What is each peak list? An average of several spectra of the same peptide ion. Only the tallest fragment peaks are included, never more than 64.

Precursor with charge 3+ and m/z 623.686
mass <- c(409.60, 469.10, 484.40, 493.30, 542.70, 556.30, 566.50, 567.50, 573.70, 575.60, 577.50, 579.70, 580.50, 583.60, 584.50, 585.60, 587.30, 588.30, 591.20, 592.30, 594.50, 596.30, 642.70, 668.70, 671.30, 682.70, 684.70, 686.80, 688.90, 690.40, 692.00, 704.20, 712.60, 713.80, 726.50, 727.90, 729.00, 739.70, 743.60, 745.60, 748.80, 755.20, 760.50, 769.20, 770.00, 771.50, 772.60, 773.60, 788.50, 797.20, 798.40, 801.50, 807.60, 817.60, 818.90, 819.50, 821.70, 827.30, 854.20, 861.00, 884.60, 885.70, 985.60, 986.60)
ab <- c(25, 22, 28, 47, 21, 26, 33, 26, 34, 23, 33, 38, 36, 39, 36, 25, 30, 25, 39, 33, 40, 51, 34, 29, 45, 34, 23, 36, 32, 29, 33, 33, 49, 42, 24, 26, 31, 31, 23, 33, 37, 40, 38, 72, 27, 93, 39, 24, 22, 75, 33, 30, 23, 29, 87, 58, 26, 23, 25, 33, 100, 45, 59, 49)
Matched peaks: 771.50 [b7], 594.50 [b11++], 712.60 [b13++ +VH], 769.20 [b14++ +L], 484.40 [b9-H2O++ or y9-H2O++], 493.30 [y9++ or b9++], 884.60 [b8 or y8], 985.60 [y9 or b9], 772.60 [b7 isotope]
ID: ITRGTIEITSDVHLVSK
Conf.: 99%
Intensity explained: 22%
Protein match: Large ribosomal subunit protein uL10 (rpp0, O74864)
Position in protein: 145-161
Stretches of unproven order: I1-E7, I8-D11, V12-H13, V15-K17

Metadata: The sample was sourced from Schizosaccharomyces pombe. Fragmented by CID. The fragment scans are low resolution (about ±0.5 m/z).